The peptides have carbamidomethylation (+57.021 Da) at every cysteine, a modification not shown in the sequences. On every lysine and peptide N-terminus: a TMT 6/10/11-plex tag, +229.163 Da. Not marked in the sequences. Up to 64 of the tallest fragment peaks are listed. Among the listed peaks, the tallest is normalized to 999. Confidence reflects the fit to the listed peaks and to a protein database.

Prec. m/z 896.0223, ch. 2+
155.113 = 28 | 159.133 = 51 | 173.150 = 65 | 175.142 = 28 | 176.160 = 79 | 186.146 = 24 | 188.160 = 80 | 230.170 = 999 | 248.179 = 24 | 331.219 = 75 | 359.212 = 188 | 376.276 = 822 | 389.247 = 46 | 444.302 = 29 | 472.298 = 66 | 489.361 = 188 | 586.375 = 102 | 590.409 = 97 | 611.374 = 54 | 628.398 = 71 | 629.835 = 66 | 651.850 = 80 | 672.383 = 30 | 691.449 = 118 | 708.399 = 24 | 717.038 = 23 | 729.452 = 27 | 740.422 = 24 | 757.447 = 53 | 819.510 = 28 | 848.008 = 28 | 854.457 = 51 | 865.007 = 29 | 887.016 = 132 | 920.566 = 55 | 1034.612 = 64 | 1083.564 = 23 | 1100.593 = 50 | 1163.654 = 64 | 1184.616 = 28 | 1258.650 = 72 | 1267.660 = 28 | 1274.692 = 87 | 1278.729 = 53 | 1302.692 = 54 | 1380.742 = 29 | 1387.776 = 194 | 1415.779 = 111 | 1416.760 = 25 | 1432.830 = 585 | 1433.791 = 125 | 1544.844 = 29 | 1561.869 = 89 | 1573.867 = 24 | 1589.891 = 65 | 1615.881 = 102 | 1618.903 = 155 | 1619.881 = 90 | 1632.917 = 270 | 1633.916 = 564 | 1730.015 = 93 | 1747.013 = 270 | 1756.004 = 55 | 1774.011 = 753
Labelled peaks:
230.17: intact tag
331.22: a1
359.21: b1
376.28: y1
444.30: a2
472.30: b2
489.36: y2
590.41: y3
611.37: b3-NH3
628.40: b3
651.85: b9++
691.45: y4
708.40: b10++
729.45: a4
740.42: b4-NH3
757.45: b4
819.51: y5
854.46: b5-NH3
887.02: precursor-H2O++
920.57: y6
1034.61: y7
1083.56: b7-NH3
1100.59: b7
1163.65: y8
1184.62: b8-NH3
1274.69: a9
1302.69: b9
1387.78: a10
1415.78: b10
1432.83: y10
Putative IDs:
- ELRENTQTTIK	0.99
Mods: only the fixed ones
Calculated mass: 1790.0304 Da
Explained intensity: 55%
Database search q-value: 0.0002
Protein: Heterogeneous nuclear ribonucleoprotein K (HNRNPK, P61978)
Residues: 169-179
Organism: Homo sapiens

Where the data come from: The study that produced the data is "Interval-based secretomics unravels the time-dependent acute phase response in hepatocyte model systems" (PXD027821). Sample: Homo sapiens. Conditions of this sample: material: secretome (cell culture supernatant). Proteins were cut into peptides with trypsin. Mass spectrometer: Q Exactive.